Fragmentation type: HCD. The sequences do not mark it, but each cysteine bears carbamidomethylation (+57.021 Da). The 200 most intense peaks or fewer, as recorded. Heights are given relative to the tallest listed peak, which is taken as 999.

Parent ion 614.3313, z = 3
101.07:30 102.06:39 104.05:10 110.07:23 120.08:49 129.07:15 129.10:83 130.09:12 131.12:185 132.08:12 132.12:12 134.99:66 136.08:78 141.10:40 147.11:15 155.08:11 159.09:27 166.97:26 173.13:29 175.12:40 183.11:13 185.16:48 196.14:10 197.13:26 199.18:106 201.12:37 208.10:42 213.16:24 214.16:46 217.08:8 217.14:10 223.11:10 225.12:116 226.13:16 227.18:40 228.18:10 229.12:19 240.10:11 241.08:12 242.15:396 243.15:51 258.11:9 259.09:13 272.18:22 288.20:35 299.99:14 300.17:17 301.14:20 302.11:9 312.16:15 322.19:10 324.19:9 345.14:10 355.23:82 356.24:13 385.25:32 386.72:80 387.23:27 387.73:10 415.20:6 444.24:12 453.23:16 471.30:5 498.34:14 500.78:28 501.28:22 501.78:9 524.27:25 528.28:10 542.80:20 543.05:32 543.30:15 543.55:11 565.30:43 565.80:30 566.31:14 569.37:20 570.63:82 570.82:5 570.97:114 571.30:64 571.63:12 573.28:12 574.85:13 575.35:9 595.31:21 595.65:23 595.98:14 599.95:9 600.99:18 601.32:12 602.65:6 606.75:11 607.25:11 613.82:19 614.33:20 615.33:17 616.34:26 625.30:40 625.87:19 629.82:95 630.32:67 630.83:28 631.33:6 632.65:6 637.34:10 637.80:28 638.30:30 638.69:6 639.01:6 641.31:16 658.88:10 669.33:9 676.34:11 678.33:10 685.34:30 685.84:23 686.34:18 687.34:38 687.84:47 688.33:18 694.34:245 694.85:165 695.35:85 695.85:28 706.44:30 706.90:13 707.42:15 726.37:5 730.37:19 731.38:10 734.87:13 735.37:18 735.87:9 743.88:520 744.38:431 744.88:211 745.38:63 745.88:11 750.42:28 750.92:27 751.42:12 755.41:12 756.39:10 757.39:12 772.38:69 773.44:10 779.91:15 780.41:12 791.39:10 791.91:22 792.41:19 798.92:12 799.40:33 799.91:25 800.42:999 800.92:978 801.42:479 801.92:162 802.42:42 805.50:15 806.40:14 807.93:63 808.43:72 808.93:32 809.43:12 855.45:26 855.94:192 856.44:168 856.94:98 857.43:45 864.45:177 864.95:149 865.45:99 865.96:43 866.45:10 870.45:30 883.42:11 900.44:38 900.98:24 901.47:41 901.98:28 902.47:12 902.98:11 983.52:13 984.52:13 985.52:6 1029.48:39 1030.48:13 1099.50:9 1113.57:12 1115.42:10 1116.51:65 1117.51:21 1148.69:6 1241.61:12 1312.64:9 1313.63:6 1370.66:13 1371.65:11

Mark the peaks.
288.20 (y2 +RL); 616.34 (y5 +AQE); 386.72 (y6^2 +R); 444.24 (y7^2 +D); 500.78 (y8^2 +L); 565.30 (y9^2 +E); 629.82 (y10^2 +E); 694.34 (y11^2 +E); 743.88 (y12^2 +V); 800.42 (y13^2 +L); 864.45 (y14^2 +Q); 242.15 (b2 +IQ); 355.23 (b3 +L); 855.45 (b14^2); 528.28 (y4-17); 755.41 (y6-17); 870.45 (y7-17); 983.52 (y8-17); 1241.61 (y10-17); 1370.66 (y11-17); 685.34 (y11-18^2); 734.87 (y12-18^2); 735.37 (y12-17^2); 791.91 (y13-17^2); 855.94 (y14-17^2); 225.12 (b2-17); 214.16 (a2); 614.33 (prec^3); 185.16 (LV-28 internal); 201.12 (VE-28 internal); 213.16 (LV internal); 229.12 (VE internal); 240.10 (QE-18 internal); 241.08 (EE-18 internal); 258.11 (QE internal); 259.09 (EE internal); 101.07 (Q immonium); 102.06 (E immonium); 226.13 (b2-17 iso1); 243.15 (b2 iso1); 356.24 (b3 iso1); 387.23 (y6^2 iso1); 387.73 (y6^2 iso2); 501.28 (y8^2 iso1); 565.80 (y9^2 iso1); 566.31 (y9^2 iso2); 630.32 (y10^2 iso1); 630.83 (y10^2 iso2); 631.33 (y10^2 iso3); 685.84 (y11-18^2 iso1); 686.34 (y11-18^2 iso2); 694.85 (y11^2 iso1); 695.35 (y11^2 iso2); 695.85 (y11^2 iso3); 735.87 (y12-17^2 iso1); 744.38 (y12^2 iso1); 744.88 (y12^2 iso2); 745.38 (y12^2 iso3); 792.41 (y13-17^2 iso1); 800.92 (y13^2 iso1); 801.42 (y13^2 iso2); 801.92 (y13^2 iso3); 856.44 (y14-17^2 iso1); 856.94 (y14-17^2 iso2); 857.43 (y14-17^2 iso3); 864.95 (y14^2 iso1); 865.45 (y14^2 iso2); 865.96 (y14^2 iso3)

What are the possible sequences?
IQLVEEELDRAQERL - near certain, 99%

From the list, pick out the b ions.
b2, b3 and b14.

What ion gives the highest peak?
Identity of m/z 800.42: y13^2 - the last 13 residues (LVEEELDRAQERL), charge 2+.